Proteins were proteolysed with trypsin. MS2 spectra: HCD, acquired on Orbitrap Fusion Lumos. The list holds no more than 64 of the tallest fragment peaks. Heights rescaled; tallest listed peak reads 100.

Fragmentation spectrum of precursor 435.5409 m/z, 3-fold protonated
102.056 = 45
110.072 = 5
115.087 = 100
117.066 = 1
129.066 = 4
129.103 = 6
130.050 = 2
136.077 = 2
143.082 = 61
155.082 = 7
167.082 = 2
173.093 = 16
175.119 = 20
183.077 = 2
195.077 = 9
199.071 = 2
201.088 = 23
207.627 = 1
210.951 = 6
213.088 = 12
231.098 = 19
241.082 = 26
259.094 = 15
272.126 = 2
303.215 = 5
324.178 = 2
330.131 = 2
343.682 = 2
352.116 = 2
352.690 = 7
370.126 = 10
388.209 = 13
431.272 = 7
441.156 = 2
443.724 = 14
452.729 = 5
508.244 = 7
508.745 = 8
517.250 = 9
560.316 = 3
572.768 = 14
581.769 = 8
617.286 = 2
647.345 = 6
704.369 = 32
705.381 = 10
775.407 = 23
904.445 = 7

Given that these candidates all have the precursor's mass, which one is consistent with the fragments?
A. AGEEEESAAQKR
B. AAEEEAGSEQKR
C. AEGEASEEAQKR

AAEEEAGSEQKR, labeled B. Count of matched b and y ions: 5 for A, 17 for B and 5 for C.

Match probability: 0.99
Peak identities:
175.119 y1
303.215 y2
431.272 y3
560.316 y4
647.345 y5
324.178 y5^2
704.369 y6
352.690 y6^2
775.407 y7
388.209 y7^2
904.445 y8
452.729 y8^2
517.250 y9^2
581.769 y10^2
617.286 y11^2
143.082 b2
272.126 b3
207.627 y3-NH3^2
343.682 y6-H2O^2
443.724 y8-H2O^2
508.244 y9-H2O^2
572.768 y10-H2O^2
115.087 a2
129.066 internal-AG
173.093 internal-AE-CO
183.077 internal-AE-H2O
201.088 internal-AE
231.098 internal-EE-CO
241.082 internal-EE-H2O
259.094 internal-EE
330.131 internal-AEE
102.056 imm(E)
508.745 y9-H2O^2 isotope